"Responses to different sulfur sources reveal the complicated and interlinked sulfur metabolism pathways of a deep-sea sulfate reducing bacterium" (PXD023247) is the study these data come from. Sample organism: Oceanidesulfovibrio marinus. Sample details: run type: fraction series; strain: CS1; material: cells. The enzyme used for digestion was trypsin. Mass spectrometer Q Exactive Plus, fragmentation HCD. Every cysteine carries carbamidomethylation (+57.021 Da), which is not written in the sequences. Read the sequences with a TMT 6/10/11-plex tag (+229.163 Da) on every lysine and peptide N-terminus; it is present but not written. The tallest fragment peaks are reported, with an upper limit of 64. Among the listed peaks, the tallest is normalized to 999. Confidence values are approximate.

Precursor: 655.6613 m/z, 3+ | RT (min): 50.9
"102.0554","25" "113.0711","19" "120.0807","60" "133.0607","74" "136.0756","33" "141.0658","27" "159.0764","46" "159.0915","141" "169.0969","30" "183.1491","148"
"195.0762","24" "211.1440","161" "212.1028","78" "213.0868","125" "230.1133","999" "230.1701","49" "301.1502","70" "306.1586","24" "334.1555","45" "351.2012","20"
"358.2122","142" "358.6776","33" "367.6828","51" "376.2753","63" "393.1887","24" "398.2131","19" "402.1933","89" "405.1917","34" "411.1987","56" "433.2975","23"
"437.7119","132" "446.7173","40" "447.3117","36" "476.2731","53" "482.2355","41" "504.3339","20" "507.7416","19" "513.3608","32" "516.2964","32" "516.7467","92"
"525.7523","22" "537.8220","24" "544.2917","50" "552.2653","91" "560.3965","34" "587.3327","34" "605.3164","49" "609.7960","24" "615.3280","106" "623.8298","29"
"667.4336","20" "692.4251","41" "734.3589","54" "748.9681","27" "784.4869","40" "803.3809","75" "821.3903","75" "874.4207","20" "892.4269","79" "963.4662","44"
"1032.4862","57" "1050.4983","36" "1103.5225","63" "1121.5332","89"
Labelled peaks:
y1: 133.0607
y2: 230.1133
y3: 301.1502
b2: 476.2731
b3: 605.3164
b4: 734.3589
b5: 821.3903
b6: 892.4269
b7: 963.4662
b8: 1050.4983
b9: 1121.5332
y2-H2O: 212.1028
y2-NH3: 213.0868
b5-H2O: 803.3809
b6-H2O: 874.4207
b8-H2O: 1032.4862
b9-H2O: 1103.5225
SA-H2O internal: 141.0658
SA internal: 159.0764
AP internal: 169.0969
PI-CO internal: 183.1491
PI internal: 211.1440
FW-CO internal: 306.1586
FW internal: 334.1555
PIF internal: 358.2122
FWA internal: 405.1917
PIFW internal: 544.2917
PIFWA internal: 615.3280
imm E: 102.0554
imm F: 120.0807
imm W: 159.0915
tag ion: 230.1701
Candidate: VM[Oxidation]EESAASAPIFWAPN (99%)
Chemical formula: C86[13C]4H134N19[15N]O27S | Error: +3.5 ppm | Backbone bonds with an ion: 11 of 15 | Taxon: Oceanidesulfovibrio marinus